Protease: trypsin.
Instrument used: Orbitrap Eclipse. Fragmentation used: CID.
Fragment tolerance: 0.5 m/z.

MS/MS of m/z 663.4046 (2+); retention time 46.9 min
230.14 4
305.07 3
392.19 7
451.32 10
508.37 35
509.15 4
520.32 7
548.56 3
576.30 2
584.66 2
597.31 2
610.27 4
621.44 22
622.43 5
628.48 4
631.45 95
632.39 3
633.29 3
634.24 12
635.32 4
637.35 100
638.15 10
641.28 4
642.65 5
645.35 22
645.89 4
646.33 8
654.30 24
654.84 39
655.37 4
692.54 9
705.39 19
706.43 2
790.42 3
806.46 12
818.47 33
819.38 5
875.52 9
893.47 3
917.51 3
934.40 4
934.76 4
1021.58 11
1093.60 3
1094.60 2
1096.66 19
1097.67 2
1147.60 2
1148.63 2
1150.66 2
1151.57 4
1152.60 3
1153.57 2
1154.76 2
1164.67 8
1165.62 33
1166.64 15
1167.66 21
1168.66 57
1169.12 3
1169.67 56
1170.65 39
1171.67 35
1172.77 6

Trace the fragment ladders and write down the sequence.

The precursor at m/z 663.4046 with charge 2+ has a neutral mass of 1324.795 Da.

y series, reading in from the C-terminus, initial value water plus a proton (19.018):
y1 451.32: +432.30 = K(+304.21)
y2 508.37: +57.05 = G
y3 621.44: +113.07 = L/I
y4 692.54: +71.10 = A
y5 806.46: +113.92 = N
Gap between the last y ion and the whole peptide (MH+): 519.34 = a gap consistent with N + T, or Q + S, after taking off the terminal +304.21

b ladder (N-terminus first), start = proton (1.007):
b1 392.19: +391.18 = S with the terminal +304.21
b2 520.32: +128.13 = Q
b3 634.24: +113.92 = N
b4 705.39: +71.15 = A
b5 818.47: +113.08 = L/I
b6 875.52: +57.05 = G
Subtract the last b ion from the whole peptide (MH+, less water): 432.27 = K(+304.21)

Assigned peptide (tmtpro)-SQNALGK(tmtpro), theoretical mass 1324.796 Da. The masses do not tell L from I, so that choice is not read from the ladders.

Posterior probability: 99%
Peak identities:
b1 392.19
y1 451.32
y2 508.37
b2 520.32
y3 621.44
y3 isotope 622.43
b3 634.24
b3 isotope 635.32
precursor-H2O^2 654.84
y4 692.54
b4 705.39
b4 isotope 706.43
y5 806.46
b5 818.47
b5 isotope 819.38
b6 875.52
y6-NH3 917.51